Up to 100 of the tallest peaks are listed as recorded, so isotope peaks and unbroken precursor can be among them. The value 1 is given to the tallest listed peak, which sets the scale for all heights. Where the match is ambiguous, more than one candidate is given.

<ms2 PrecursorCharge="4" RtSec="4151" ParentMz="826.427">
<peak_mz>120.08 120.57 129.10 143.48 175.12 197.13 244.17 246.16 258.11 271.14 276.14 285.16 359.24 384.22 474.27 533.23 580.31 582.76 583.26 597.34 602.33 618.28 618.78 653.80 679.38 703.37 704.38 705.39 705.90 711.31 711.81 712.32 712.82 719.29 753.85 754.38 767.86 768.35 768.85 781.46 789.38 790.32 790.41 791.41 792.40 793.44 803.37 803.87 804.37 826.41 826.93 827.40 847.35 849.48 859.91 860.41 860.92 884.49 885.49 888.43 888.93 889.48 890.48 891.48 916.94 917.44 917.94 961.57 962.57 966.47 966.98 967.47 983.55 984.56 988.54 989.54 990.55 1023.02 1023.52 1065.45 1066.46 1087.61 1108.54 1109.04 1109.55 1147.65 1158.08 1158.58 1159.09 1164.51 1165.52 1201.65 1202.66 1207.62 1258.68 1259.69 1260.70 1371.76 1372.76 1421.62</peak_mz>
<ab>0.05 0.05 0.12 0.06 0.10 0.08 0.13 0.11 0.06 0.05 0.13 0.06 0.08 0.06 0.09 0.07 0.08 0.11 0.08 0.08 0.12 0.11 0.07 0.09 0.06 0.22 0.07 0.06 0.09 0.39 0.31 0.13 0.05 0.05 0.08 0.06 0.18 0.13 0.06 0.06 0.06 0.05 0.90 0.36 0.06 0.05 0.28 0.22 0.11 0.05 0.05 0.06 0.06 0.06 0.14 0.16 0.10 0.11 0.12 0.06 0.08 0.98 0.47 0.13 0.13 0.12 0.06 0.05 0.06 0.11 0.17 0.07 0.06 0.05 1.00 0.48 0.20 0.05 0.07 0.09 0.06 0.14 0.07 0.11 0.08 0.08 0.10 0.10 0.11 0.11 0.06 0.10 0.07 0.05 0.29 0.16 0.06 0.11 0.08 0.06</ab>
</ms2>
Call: M[+15.9949]KPGC[+57.0215]EQFAVAADIALGGVLGNVVVSTQDIAR
How sure: firm
Mods: oxidation on M1 and carbamidomethylation on C5 | Molecular formula: C142H236N40O46S2 | Monoisotopic mass: 3301.6799 Da | Share of listed intensity explained: 86% | Bond coverage: 26 of 31 | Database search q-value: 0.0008 | Source protein: Mitotic chromosome and X-chromosome-associated protein mix-1 (mix-1, Q09591) | Taxon: Caenorhabditis elegans | Residues the ladder does not order: M1-K2, P3-E6, F8-A9
Peaks accounted for: 988.54 = y9 | 889.48 = y8 | 790.41 = y7 | 989.54 = y9 isotope | 890.48 = y8 isotope | 711.31 = b13 2+ | 791.41 = y7 isotope | 711.81 = b13 2+ isotope | 1258.68 = y12 | 803.37 = b15 2+ | 703.37 = y6 | 803.87 = b15 2+ isotope | 990.55 = y9 2nd isotope | 767.86 = b14 2+ | 966.98 = b19 2+ isotope | 860.41 = b16 2+ isotope | 1259.69 = y12 isotope | 1087.61 = y10 | 859.91 = b16 2+ | 712.32 = b13 2+ 2nd isotope | 916.94 = b18 2+ | 891.48 = y8 2nd isotope | 276.14 = b2 | 768.35 = b14 2+ isotope | 917.44 = b18 2+ isotope | 602.33 = y5 | 1109.04 = b22 2+ isotope | 618.28 = b11 2+ | 582.76 = b10 2+ | 246.16 = y2 | 966.47 = b19 2+ | 1371.76 = y13 | 1159.09 = b23 2+ 2nd isotope | 804.37 = b15 2+ 2nd isotope | 1164.51 = b10 | 1158.58 = b23 2+ isotope | 1201.65 = y11 | 860.92 = b16 2+ 2nd isotope | 175.12 = y1 | 1158.08 = b23 2+ | 474.27 = y4 | 653.80 = b12 2+ | 1065.45 = b9 | 1372.76 = y13 isotope | 583.26 = b10 2+ isotope | 888.93 = b17 2+ isotope | 359.24 = y3 | 1109.55 = b22 2+ 2nd isotope | 618.78 = b11 2+ isotope | 533.23 = b9 2+ | 704.38 = y6 isotope | 1108.54 = b22 2+ | 967.47 = b19 2+ 2nd isotope | 1202.66 = y11 isotope | 1023.52 = b20 2+ isotope | 917.94 = b18 2+ 2nd isotope | 285.16 = internal LGN | 1260.70 = y12 2nd isotope | 1066.46 = b9 isotope | 705.39 = y6 2nd isotope | 888.43 = b17 2+ | 258.11 = internal EQ | 768.85 = b14 2+ 2nd isotope | 1421.62 = b13 | 849.48 = y17 2+ | 847.35 = b7 | 1165.52 = b10 isotope | 384.22 = internal VLGN | 1207.62 = b24 2+ | 271.14 = internal GNV | 1023.02 = b20 2+ | 120.08 = F immonium | 719.29 = b6 | 712.82 = b13 2+ 3rd isotope

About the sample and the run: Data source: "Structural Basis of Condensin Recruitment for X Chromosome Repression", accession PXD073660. The analysed material came from Caenorhabditis elegans. Conditions of this sample: treatment: BS3 cross-linking; dose: 0.5 mM BS3; extract: in-gel trypsin digest of cross-linked bands. The proteins had been digested by trypsin. The measurements were made on Orbitrap Ascend.